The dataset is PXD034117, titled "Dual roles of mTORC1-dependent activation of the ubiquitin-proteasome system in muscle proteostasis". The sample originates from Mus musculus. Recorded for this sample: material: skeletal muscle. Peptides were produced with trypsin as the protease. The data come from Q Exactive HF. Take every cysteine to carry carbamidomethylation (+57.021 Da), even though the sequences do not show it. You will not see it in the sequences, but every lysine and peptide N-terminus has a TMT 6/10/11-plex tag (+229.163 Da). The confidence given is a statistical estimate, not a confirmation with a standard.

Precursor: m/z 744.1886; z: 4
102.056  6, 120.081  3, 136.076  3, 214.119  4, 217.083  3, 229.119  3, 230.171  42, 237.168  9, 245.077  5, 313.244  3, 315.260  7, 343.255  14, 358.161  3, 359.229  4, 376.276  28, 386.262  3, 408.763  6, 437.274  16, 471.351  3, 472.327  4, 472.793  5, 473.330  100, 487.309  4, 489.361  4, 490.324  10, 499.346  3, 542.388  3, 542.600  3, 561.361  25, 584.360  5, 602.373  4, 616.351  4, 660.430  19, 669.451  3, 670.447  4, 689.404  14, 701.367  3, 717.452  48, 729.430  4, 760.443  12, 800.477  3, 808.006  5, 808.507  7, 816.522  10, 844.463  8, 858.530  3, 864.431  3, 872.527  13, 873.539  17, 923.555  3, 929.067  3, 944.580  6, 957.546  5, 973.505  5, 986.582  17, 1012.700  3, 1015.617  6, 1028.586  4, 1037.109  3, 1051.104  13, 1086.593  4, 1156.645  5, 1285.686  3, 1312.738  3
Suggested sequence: IFAVGVGAALKEELDEIASEPK (99%)
Chemical formula: C127[13C]12H228N27[15N]3O40
Calculated monoisotopic mass: 2972.7043 Da
Matched intensity: 80%
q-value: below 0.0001
Species: Mus musculus
Precursor neutral mass: 2972.725 Da
Order taken from the database: L10-E12
Peak labels: 376.276 y1, 473.330 y2, 237.168 y2(2+), 602.373 y3, 689.404 y4, 760.443 y5, 343.255 b1, 490.324 b2, 561.361 b3, 660.430 b4, 717.452 b5, 816.522 b6, 873.539 b7, 944.580 b8, 1015.617 b9, 808.006 b12(2+), 872.527 b13(2+), 929.067 b14(2+), 986.582 b15(2+), 1051.104 b16(2+), 584.360 y3-18, 315.260 a1, 214.119 internal GVG, 217.083 internal SE, 229.119 internal LD, 245.077 internal DE, 358.161 internal ELD, 471.351 internal LK, 487.309 internal KE, 542.388 internal ALK, 616.351 internal KEE, 102.056 immonium E, 120.081 immonium F, 230.171 tag ion, 808.507 b12(2+) M+1